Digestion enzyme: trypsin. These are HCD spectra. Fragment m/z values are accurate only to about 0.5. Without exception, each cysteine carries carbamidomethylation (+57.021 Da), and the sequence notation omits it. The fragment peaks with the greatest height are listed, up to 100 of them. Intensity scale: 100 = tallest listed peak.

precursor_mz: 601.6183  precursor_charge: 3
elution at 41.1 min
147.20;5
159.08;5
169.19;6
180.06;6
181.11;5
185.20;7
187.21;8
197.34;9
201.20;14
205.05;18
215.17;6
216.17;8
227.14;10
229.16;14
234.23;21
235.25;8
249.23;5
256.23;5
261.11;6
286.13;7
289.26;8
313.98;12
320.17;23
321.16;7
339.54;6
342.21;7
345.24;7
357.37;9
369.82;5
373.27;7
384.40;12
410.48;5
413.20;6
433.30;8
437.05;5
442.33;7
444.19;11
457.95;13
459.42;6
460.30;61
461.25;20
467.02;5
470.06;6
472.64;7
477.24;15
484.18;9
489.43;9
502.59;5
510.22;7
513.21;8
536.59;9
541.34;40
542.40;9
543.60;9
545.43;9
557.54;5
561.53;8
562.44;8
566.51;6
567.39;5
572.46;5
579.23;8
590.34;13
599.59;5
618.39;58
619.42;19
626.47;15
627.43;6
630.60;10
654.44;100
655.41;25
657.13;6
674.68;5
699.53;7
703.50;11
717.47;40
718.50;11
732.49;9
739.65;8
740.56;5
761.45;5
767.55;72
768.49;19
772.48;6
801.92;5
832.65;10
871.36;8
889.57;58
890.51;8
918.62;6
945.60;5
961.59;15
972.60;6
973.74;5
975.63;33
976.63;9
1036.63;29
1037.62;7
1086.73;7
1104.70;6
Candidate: M(+15.99)GHAGAIIM(+15.99)GDVGTPESK (99%)
Elemental formula: C74H123N21O27S2; Precursor mass error: -0.4 ppm; Explained intensity: 54%; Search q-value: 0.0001; Protein match: Succinate--CoA ligase [ADP-forming] subunit alpha (sucD, Q9RUY2); Protein's organism: Deinococcus radiodurans
Identified fragments:
147.20: y1
234.23: y2
460.30: y4
561.53: y5
618.39: y6
717.47: y7
889.57: y9
1036.63: y10
205.05: b2
342.21: b3
413.20: b4
541.34: b6
654.44: b7
767.55: b8
384.40: b8(2+)
457.95: b9(2+)
345.24: y3-18
699.53: y7-18
187.21: b2-18
461.25: y4 M+1
542.40: b6 M+1
619.42: y6 M+1
655.41: b7 M+1
718.50: y7 M+1
768.49: b8 M+1
890.51: y9 M+1
1037.62: y10 M+1